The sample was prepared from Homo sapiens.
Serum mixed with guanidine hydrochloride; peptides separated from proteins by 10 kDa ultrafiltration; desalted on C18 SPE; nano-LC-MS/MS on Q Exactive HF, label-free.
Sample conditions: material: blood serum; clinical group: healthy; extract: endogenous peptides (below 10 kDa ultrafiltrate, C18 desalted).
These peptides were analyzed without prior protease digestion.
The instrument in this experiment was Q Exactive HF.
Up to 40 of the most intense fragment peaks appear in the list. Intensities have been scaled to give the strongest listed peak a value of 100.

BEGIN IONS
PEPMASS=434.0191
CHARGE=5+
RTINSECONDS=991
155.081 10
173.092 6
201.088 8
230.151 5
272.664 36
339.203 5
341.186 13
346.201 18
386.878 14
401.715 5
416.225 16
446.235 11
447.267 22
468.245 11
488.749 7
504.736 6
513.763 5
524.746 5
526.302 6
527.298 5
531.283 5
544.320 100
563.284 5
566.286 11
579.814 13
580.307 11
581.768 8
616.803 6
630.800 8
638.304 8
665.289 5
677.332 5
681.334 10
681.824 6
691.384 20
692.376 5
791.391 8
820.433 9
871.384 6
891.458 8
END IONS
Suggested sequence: NTKESSSHHPGIAEFPSRGK (90%)
Modified residues: none
Formula: C92H144N30O31
Intensity explained: 81%
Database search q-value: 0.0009
Protein match: Fibrinogen alpha chain (FGA, P02671)
Protein positions: 556-575
Protein's organism: Homo sapiens
Measured neutral mass: 2165.059 Da
Residues the ladder does not order: N1-H8, S17-K20
Peak annotations: 447.267 = y4; 544.320 = y5; 272.664 = y5^2+; 691.384 = y6; 346.201 = y6^2+; 820.433 = y7; 891.458 = y8; 446.235 = y8^2+; 531.283 = y10^2+; 579.814 = y11^2+; 386.878 = y11^3+; 871.384 = b8; 504.736 = b9^2+; 581.768 = b11^2+; 638.304 = b12^2+; 526.302 = y5-H2O; 527.298 = y5-NH3; 401.715 = y7-H2O^2+; 665.289 = b13-NH3^2+; 155.081 = internal-PG; 173.092 = internal-AE-CO; 201.088 = internal-AE; 230.151 = internal-TK; 339.203 = internal-PGIA; 341.186 = internal-PSR; 468.245 = internal-PGIAE; 580.307 = y11^2+ iso1; 692.376 = y6 iso1